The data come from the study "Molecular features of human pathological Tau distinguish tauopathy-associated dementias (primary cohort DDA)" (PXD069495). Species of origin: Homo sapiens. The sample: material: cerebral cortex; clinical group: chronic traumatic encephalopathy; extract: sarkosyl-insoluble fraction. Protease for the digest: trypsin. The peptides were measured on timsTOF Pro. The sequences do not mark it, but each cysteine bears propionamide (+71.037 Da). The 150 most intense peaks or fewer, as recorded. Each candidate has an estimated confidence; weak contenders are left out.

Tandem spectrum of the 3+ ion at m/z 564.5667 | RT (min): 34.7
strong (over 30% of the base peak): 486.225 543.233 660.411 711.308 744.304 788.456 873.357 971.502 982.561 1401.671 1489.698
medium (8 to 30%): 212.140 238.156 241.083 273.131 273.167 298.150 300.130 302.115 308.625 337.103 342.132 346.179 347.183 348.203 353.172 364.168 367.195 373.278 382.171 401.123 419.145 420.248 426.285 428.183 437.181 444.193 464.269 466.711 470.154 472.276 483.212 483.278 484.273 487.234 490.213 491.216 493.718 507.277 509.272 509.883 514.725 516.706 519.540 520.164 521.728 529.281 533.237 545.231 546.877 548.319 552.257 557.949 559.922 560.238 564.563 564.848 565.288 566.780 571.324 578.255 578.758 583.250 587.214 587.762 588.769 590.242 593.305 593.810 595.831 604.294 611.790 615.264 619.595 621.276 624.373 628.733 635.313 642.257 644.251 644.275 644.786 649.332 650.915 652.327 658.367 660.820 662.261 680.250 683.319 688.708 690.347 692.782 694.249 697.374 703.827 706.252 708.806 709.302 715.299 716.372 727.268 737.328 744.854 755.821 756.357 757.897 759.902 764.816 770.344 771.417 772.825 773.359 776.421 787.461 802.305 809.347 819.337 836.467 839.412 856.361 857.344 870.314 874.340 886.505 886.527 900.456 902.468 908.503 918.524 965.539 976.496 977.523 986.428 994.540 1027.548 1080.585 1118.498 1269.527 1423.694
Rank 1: M[+15.9949]QEDWIEEECHR (0.99)
Formula: C69H102N20O26S2
Calculated mass: 1690.6716 Da
Mass error: +4.0 ppm
Share of listed intensity explained: 21%
Backbone bonds with an ion: 9 of 11
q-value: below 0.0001
Taxon: Homo sapiens
Measured neutral mass: 1690.678 Da
Fragment annotation: 437.18 [y6 2+]; 486.23 [y3]; 493.72 [y7 2+]; 520.16 [b4]; 543.23 [prec-CH4SO 3+]; 564.56 [prec 3+]; 578.26 [y8-NH3 2+]; 578.76 [y8-NH3 2+ 13C]; 615.26 [y4]; 644.28 [y9 2+]; 706.25 [b5]; 708.81 [y10 2+]; 709.30 [y10 2+ 13C]; 744.30 [y5]; 772.83 [y11 2+]; 802.31 [b6-NH3]; 819.34 [b6]; 873.36 [y6]; 986.43 [y7]; 1269.53 [y9-H2O]